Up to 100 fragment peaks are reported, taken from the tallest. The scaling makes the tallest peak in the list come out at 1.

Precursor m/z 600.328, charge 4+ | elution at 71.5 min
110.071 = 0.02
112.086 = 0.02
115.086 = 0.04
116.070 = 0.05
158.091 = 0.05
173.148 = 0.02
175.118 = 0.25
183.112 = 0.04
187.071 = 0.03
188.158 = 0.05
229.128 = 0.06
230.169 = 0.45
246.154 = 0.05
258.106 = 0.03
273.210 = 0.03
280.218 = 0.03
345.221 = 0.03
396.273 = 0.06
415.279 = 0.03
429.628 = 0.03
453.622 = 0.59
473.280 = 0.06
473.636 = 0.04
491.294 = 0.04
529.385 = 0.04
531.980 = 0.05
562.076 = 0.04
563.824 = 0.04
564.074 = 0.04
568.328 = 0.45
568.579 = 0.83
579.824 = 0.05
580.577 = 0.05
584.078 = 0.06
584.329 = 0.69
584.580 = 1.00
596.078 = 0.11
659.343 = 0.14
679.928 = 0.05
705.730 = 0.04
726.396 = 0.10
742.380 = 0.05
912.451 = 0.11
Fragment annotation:
175.12	y1
246.15	y2
345.22	y3
473.28	y4
659.34	y6
529.39	b3++
396.27	b4+++
415.28	b5+++
679.93	b6++
453.62	b6+++
158.09	y1-NH3
229.13	y2-NH3
742.38	y7-CH4SO
584.33	precursor-CH4SO++++
112.09	imm(R-NH3)
230.17	intact tag
584.58	precursor-CH4SO++++ 13C
Best hit: (tmt)-K(tmt)LK(tmt)EGDSM(ox)M(ox)GEQVAR
Estimated confidence: 0.99
PTMs: a TMT 6/10/11-plex tag on the N-terminus, a TMT 6/10/11-plex tag on K1, a TMT 6/10/11-plex tag on K3, oxidation on M8 and oxidation on M9 | Molecular formula: C92[13C]12H179N24[15N]3O32S2 | Calculated mass: 2397.2965 Da | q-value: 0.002 | From protein: Prostaglandin reductase 1 (Ptgr1, P97584) | Residues: 56-70 | Residues whose order the peaks leave open: K1-K3, S7-M9, G10-E11

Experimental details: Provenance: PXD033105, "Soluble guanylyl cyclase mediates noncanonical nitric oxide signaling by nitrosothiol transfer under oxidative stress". The study's record names Mus musculus and Rattus norvegicus. enzyme=trypsin. Instrument of acquisition: Q Exactive HF.